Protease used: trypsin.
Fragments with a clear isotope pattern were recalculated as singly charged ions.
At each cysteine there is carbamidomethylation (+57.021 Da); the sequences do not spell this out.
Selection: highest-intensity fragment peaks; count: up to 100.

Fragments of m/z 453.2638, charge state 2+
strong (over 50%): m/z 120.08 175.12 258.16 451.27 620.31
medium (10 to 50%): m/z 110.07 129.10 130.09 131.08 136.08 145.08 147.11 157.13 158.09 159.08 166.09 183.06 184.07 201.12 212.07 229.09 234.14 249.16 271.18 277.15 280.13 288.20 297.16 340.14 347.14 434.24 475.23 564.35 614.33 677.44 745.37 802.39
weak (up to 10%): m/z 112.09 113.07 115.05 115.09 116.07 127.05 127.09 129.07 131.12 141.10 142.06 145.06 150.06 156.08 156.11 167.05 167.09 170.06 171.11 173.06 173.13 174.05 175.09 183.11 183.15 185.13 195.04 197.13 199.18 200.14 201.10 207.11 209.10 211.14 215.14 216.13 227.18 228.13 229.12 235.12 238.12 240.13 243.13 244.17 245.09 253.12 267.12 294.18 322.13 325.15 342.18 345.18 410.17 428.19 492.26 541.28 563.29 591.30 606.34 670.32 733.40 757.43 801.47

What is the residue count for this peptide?
7 residues in total.

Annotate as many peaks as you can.
175.12 = y1; 288.20 = y2; 451.27 = y3; 564.35 = y4; 677.44 = y5; 229.09 = b2; 342.18 = b3; 158.09 = y1-17; 271.18 = y2-17; 434.24 = y3-17; 212.07 = b2-17; 325.15 = b3-17; 201.10 = a2; 112.09 = imm(R-17); 136.08 = imm(Y)

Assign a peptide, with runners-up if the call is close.
NNIIYIR, almost certain, 98%

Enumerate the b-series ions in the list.
b2 and b3.

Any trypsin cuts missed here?
No.